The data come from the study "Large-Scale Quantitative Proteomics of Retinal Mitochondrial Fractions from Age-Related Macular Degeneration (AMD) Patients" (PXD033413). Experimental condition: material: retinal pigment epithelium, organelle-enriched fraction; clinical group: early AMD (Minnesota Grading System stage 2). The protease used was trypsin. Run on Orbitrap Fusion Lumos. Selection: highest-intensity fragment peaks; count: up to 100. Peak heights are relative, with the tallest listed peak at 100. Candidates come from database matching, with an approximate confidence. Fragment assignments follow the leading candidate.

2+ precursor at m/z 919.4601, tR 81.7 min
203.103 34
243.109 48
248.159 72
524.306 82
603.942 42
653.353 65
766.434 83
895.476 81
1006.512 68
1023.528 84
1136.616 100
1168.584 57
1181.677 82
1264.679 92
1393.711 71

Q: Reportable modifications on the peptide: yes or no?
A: None.

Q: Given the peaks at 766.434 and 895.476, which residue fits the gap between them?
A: The gap amounts to 129.042; the matching residue is glutamate (E) at residue mass 129.043.

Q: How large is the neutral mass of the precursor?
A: 1836.906 Da [(m/z − 1.00728) × 2].

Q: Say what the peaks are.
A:
248.159,y2
524.306,y4
653.353,y5
766.434,y6
895.476,y7
1023.528,y8
1136.616,y9
1264.679,y10
1393.711,y11
203.103,b2
1006.512,y8-NH3
243.109,internal NQ

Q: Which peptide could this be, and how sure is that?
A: TTNQEQLQEIEYLTK
Confidence: near certain, 99%
Also possible: -